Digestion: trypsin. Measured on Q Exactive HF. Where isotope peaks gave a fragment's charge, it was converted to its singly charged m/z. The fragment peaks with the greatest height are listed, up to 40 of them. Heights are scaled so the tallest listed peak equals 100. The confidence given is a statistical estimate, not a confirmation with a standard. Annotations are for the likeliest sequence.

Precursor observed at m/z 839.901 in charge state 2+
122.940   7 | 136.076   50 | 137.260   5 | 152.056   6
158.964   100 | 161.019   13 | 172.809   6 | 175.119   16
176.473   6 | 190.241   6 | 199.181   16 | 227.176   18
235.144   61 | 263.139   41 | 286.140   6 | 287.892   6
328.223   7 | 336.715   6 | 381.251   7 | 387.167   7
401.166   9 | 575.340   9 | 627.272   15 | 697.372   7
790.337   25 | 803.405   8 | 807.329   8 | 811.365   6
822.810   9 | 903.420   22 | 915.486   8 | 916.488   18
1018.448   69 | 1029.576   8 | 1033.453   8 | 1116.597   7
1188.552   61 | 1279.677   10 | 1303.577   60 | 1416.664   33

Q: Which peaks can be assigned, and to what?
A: 175.119 y1 +R, 627.272 y5, 790.337 y6 +Y, 903.420 y7 +I, 1018.448 y8 +D, 1188.552 y10 +GI, 1303.577 y11 +D, 1416.664 y12 +I, 263.139 b2 +VY, 235.144 a2, 286.140 int(IDG), 401.166 int(DGID), 136.076 immonium Y

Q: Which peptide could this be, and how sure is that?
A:
  VYIDGIDIYSYSDR - 99%

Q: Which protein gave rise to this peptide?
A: Uncharacterized ABC transporter ATP-binding protein TM_0352 (NCAV_1627, A0A2K5AT18), residues 72 to 85.

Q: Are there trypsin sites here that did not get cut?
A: No site was missed.